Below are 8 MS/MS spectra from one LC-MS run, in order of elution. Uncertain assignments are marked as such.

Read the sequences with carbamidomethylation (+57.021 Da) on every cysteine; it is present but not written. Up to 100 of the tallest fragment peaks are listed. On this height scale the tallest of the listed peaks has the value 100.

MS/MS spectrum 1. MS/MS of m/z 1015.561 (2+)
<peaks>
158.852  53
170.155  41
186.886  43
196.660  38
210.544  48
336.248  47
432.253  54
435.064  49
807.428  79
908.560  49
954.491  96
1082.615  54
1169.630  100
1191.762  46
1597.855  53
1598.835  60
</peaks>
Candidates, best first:
* FGKVDSLLSKFPTSLYAR as its M+1 isotope (very likely)
Mods: none
Share of listed intensity explained: 48%
Protein's organism: Aspergillus brasiliensis
Peak annotations: b4 = 432.253 | y7 = 807.428 | y8 = 954.491 | y9 = 1082.615 | y10 = 1169.630 | y14 = 1597.855

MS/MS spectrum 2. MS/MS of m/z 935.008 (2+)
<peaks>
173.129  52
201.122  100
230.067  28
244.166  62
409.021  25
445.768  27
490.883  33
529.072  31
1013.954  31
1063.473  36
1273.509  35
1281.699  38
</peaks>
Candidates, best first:
* TVITGDPNLSLEEVGVPK as its M+1 isotope (toss-up)
Peak annotations: a2 = 173.129 | b2 = 201.122 | y2 = 244.166 | y12 = 1281.699

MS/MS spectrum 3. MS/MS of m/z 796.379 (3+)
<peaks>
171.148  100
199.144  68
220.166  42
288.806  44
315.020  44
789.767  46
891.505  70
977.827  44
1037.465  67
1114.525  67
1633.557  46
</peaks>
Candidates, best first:
* VVLTGEGSDEHFSGYADFIWR as its M+2 isotope (toss-up)
Peak annotations: a2 = 171.148 | b2 = 199.144 | y18^2+ = 1037.465 | y9 = 1114.525

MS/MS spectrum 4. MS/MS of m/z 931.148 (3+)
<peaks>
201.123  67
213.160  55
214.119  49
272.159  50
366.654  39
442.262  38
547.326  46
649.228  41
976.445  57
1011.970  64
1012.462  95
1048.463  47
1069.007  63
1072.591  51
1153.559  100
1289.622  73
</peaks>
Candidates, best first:
* LVTGLGLIAENGCFVREPNSDTWLK as its M+2 isotope (long shot)
* LVTGLGLIAEN(+0.98)GCFVREPNSDTWLK as its M+1 isotope (long shot)
Peak annotations for the leading candidate: b2 = 213.160 | internal TGL = 272.159 | y4 = 547.326 | y16^2+ = 976.445 | y17^2+ = 1011.970 | y20^2+ = 1153.559

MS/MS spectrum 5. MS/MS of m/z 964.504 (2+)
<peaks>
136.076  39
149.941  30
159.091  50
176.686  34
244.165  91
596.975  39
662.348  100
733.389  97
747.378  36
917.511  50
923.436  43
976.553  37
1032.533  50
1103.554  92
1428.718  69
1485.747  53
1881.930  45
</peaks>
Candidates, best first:
* VVGWGPDIADALAPTGYPK as its M+1 isotope (very likely)
Mods: none
Share of listed intensity explained: 72%
Protein's organism: Aspergillus brasiliensis
Peak annotations: Y immonium = 136.076 | W immonium = 159.091 | y2 = 244.165 | y6 = 662.348 | y7 = 733.389 | y9 = 917.511 | y10 = 1032.533 | y11 = 1103.554 | y14 = 1428.718 | y15 = 1485.747

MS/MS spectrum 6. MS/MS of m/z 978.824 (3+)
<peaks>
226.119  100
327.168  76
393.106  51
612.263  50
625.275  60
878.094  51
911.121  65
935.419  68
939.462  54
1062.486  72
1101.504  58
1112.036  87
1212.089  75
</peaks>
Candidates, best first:
* IATPQTVVNYANLLEENKYFEDSFK as its M+1 isotope (toss-up)
Peak annotations: internal PQ = 226.119 | internal TPQ = 327.168 | y5 = 625.275 | y7 = 935.419 | y17^2+ = 1062.486 | y18^2+ = 1112.036 | y20^2+ = 1212.089

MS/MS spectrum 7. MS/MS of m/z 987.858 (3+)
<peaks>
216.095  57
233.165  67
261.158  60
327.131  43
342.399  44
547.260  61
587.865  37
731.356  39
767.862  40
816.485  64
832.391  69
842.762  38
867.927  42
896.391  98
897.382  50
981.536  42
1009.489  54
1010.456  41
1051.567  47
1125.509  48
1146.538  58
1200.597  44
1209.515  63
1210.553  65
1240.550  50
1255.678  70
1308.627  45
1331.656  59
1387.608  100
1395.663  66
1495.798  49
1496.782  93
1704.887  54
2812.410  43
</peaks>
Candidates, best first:
* AYKLQVLPDNIPVLSVEALTTM(+15.99)GWER as its M+2 isotope (very likely)
* AYKLQVLPDN(+0.98)IPVLSVEALTTM(+15.99)GWER as its M+1 isotope (long shot)
Mods: oxidation on M22
Share of listed intensity explained: 32%
Protein's organism: Aspergillus brasiliensis
Peak annotations for the leading candidate: internal PDN = 327.131 | y4 = 547.260 | b7 = 816.485 | y7-64 = 832.391 | y7 = 896.391 | y8 = 1009.489 | y11 = 1308.627 | y12-64 = 1331.656 | y12 = 1395.663 | y15 = 1704.887

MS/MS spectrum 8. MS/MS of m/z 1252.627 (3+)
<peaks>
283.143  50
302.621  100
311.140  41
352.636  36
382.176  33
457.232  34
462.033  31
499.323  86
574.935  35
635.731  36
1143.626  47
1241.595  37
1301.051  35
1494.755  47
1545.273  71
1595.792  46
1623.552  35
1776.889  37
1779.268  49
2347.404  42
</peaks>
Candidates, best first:
* YFAGQVTGEDYADFLTSLLYN(+0.98)EISTAGKAEPAAKL as its M+1 isotope (long shot)
* YFAGQVTGEDYADFLTSLLYNEISTAGKAEPAAKL as its M+2 isotope (long shot)
Peak annotations for the leading candidate: a2 = 283.143 | b2 = 311.140 | b3 = 382.176 | y5 = 499.323 | y12 = 1143.626 | y28^2+ = 1494.755 | y29^2+ = 1545.273

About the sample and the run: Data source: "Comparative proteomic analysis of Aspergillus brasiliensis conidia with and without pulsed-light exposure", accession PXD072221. The sample was obtained from Aspergillus brasiliensis CBS 101740. Sample details: strain: CBS 101740; material: conidia; treatment: untreated control; dose: 0 J/cm2. Cleaved with trypsin. Acquisition was done on Q Exactive HF.